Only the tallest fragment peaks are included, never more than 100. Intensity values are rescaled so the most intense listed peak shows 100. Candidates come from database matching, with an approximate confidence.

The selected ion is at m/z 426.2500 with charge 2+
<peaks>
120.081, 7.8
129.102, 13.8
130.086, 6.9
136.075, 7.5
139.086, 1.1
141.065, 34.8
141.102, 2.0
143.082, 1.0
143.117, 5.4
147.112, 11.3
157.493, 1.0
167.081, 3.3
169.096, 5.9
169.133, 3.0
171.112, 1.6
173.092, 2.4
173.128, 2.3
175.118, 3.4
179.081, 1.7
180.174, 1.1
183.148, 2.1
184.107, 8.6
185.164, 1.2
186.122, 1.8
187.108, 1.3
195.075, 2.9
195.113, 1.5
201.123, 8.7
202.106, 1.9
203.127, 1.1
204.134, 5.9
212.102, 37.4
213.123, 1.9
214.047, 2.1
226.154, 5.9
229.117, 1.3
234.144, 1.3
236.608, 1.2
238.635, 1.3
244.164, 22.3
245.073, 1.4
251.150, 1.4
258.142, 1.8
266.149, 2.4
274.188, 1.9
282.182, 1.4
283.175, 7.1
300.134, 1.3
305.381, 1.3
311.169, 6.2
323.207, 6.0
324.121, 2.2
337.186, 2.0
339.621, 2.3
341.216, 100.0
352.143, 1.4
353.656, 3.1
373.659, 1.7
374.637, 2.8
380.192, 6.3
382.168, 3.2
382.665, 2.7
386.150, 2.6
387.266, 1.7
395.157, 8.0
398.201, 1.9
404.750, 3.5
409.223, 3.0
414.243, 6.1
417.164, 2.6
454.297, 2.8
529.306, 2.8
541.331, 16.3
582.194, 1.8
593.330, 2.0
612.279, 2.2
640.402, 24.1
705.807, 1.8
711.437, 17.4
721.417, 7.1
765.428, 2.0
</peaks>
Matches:
- (carb)-PAVSLPPK | very high
Modifications: carbamylation on the N-terminus | Formula: C39H66N10O11 | Matched intensity: 72% | Cleavages seen: 7 of 7 | Protein match: N-alpha-acetyltransferase 15, NatA auxiliary subunit (NAA15, Q9BXJ9) | Protein positions: 2-9 | Species: Homo sapiens
Matched peaks:
- 341.216: y3
- 212.102: b2
- 141.065: b1
- 640.402: y6
- 244.164: y2
- 711.437: y7
- 541.331: y5
- 129.102: y1-H2O
- 147.112: y1
- 201.123: internal SL
- 184.107: a2
- 283.175: a3
- 130.086: y1-NH3
- 380.192: b4-H2O
- 311.169: b3
- 323.207: y3-H2O
- 169.096: internal VS-H2O
- 226.154: y2-H2O
- 143.117: internal AV-CO
- 454.297: y4
- 173.128: internal SL-CO
- 398.201: b4
- 258.142: internal AVS
- 171.112: internal AV
- 195.113: internal PP
- 187.108: internal VS

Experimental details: The sample is from Homo sapiens. The sample: run type: fraction series; strain: HEK293; material: cells; dose: 1 mg peptide; fraction: 04. The enzyme used for digestion was trypsin. Fragmented by HCD.